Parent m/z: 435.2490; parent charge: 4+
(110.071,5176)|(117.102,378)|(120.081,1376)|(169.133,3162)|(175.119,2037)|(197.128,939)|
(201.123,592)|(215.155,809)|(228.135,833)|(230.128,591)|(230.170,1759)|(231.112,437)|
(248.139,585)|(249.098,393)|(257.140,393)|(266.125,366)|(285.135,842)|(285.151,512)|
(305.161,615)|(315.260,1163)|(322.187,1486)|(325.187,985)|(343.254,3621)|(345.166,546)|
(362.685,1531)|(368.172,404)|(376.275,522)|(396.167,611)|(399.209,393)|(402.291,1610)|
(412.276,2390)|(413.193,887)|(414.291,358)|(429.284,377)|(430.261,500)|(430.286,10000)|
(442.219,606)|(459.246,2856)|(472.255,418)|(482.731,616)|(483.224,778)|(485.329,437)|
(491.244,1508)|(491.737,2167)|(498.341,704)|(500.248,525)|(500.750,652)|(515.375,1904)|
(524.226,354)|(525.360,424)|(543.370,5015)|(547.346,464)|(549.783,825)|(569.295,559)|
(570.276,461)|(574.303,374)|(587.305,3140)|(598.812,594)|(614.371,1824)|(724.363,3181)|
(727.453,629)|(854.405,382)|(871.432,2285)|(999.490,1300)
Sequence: [TMT6plex]-LSLPVQFHQHFR
Probability correct: 99%
Calculated mass: 1736.9677 Da; Mass error: -0.5 ppm; Matched intensity: 83%; Cleavages seen: 11 of 11; Taxon: Mus musculus; Neutral mass: 1736.967 Da
Fragment ions:
(110.071,5176) [imm. H]|(117.102,378) [?]|(120.081,1376) [imm. F]|(169.133,3162) [PV-CO internal]|(175.119,2037) [y1]|(197.128,939) [PV internal]|
(201.123,592) [SL internal]|(215.155,809) [?]|(228.135,833) [VQ internal]|(230.128,591) [y3(2+)]|(230.170,1759) [whole tag]|(231.112,437) [?]|
(248.139,585) [?]|(249.098,393) [?]|(257.140,393) [FH-CO internal]|(266.125,366) [HQ internal]|(285.135,842) [FH internal]|(285.151,512) [?]|
(305.161,615) [y2-NH3]|(315.260,1163) [a1]|(322.187,1486) [y2]|(325.187,985) [PVQ internal]|(343.254,3621) [b1]|(345.166,546) [?]|
(362.685,1531) [y5(2+)]|(368.172,404) [?]|(376.275,522) [?]|(396.167,611) [?]|(399.209,393) [y9(3+)]|(402.291,1610) [a2]|
(412.276,2390) [b2-H2O]|(413.193,887) [QFH internal]|(414.291,358) [?]|(429.284,377) [?]|(430.261,500) [?]|(430.286,10000) [b2]|
(442.219,606) [y3-NH3]|(459.246,2856) [y3]|(472.255,418) [PVQF internal]|(482.731,616) [?]|(483.224,778) [?]|(485.329,437) [?]|
(491.244,1508) [?]|(491.737,2167) [y7-NH3(2+)]|(498.341,704) [?]|(500.248,525) [y7(2+)]|(500.750,652) [y7(2+) M+1]|(515.375,1904) [a3]|
(524.226,354) [?]|(525.360,424) [b3-H2O]|(543.370,5015) [b3]|(547.346,464) [?]|(549.783,825) [y8(2+)]|(569.295,559) [y4-H2O]|
(570.276,461) [y4-NH3]|(574.303,374) [?]|(587.305,3140) [y4]|(598.812,594) [?]|(614.371,1824) [?]|(724.363,3181) [y5]|
(727.453,629) [?]|(854.405,382) [y6-NH3]|(871.432,2285) [y6]|(999.490,1300) [y7]

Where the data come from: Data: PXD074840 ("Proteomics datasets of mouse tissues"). The sample derives from Mus musculus. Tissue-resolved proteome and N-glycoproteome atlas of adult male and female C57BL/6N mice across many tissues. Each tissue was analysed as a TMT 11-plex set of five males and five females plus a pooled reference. Sample details: strain: C57BL/6N; sex: male and female mixed in TMT set. For digestion, trypsin was used. MS/MS on Orbitrap Exploris 240, fragmentation by HCD.